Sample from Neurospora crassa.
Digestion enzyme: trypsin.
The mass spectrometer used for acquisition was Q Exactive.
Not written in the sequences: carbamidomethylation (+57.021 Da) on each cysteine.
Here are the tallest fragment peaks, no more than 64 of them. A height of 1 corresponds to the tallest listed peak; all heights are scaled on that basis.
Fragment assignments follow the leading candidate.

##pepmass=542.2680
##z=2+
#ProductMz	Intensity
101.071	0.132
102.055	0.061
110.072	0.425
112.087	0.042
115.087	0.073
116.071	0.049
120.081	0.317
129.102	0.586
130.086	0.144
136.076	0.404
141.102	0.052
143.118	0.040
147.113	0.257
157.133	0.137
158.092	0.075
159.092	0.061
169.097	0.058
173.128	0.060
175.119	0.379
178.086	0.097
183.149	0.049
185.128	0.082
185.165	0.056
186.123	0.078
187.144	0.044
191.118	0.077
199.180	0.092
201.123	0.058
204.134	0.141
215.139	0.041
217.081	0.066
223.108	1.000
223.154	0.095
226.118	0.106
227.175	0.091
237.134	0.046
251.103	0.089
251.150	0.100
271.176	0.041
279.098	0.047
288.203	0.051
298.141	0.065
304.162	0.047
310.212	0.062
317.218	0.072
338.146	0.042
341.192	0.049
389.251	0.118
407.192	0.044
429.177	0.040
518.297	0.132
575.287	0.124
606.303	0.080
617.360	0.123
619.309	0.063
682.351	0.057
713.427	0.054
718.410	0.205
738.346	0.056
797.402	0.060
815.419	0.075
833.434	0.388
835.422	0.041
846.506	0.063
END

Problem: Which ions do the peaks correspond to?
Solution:
| m/z | ion |
|---|---|
| 102.055 | immonium E |
| 112.087 | immonium R-NH3 |
| 136.076 | immonium Y |
| 158.092 | y1-NH3+ |
| 175.119 | y1+ |
| 223.108 | a2+ |
| 251.103 | b2+ |
| 271.176 | y2-NH3+ |
| 288.203 | y2+ |
| 389.251 | y3+ |
| 518.297 | y4+ |
| 617.360 | y5+ |
| 718.410 | y6+ |
| 815.419 | y7-H2O+ |
| 833.434 | y7+ |

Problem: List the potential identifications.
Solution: SYDTVETLR
ID confidence: high, 99%

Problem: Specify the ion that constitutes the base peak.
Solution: The ion a2+ accounts for m/z 223.108: the first 2 residues (SY), charge 1+, minus CO.

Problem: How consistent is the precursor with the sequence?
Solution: Calculated m/z 542.2695 implies an error of -2.7 ppm.

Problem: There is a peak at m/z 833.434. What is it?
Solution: What appears at m/z 833.434 is y7+, namely the last 7 residues (DTVETLR), charge 1+.